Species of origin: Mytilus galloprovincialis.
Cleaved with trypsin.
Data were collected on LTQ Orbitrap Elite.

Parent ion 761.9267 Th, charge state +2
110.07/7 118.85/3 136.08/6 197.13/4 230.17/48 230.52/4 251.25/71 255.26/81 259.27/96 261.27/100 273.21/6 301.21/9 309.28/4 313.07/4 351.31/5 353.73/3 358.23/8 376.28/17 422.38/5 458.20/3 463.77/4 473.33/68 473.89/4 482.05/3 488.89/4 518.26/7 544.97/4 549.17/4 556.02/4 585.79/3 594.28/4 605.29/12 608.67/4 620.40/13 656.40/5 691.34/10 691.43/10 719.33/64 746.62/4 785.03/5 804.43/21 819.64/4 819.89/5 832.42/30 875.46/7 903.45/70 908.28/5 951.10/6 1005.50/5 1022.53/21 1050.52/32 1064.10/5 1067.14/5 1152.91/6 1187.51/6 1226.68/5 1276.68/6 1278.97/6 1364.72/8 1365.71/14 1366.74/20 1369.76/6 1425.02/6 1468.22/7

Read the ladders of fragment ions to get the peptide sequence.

For the precursor at m/z 761.9267 in charge state 2+, the neutral mass is 1521.839 Da.

The y-ion series, read from the C-terminus, with a start of 19.018 (water plus a proton):
y1 376.28: +357.26 = K(+229.16)
y2 473.33: +97.05 = P
y3 620.40: +147.07 = F
y4 691.43: +71.03 = A
Remaining mass between the last y ion and MH+: 831.42 = a stretch that the mass alone does not identify

b series, read from the N-terminus, starting from a proton (1.007):
b1 301.21: +300.20 = A with the terminal +229.16
b2 358.23: +57.02 = G
b3 518.26: +160.03 = C(+57.02)
b4 605.29: +87.03 = S
b5 719.33: +114.04 = N
b6 832.42: +113.09 = L/I
b7 903.45: +71.03 = A
b8 1050.52: +147.07 = F
The gap from the last b ion to the whole peptide (MH+, less water) is 454.32, which corresponds to maybe K(+229.16) + P; order not shown

[TMT6plex]-AGC[Carbamidomethyl]SNIAFPK[TMT6plex] matches; calculated mass 1521.838 Da. The ladders do not distinguish L from I.

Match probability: 0.99
Fragment ions: 376.28 is y(1)+; 473.33 is y(2)+; 620.40 is y(3)+; 691.43 is y(4)+; 301.21 is b(1)+; 358.23 is b(2)+; 518.26 is b(3)+; 605.29 is b(4)+; 719.33 is b(5)+; 832.42 is b(6)+; 903.45 is b(7)+; 1050.52 is b(8)+; 273.21 is a(1)+; 691.34 is a(5)+; 804.43 is a(6)+; 875.46 is a(7)+; 1022.53 is a(8)+; 230.17 is cleaved tag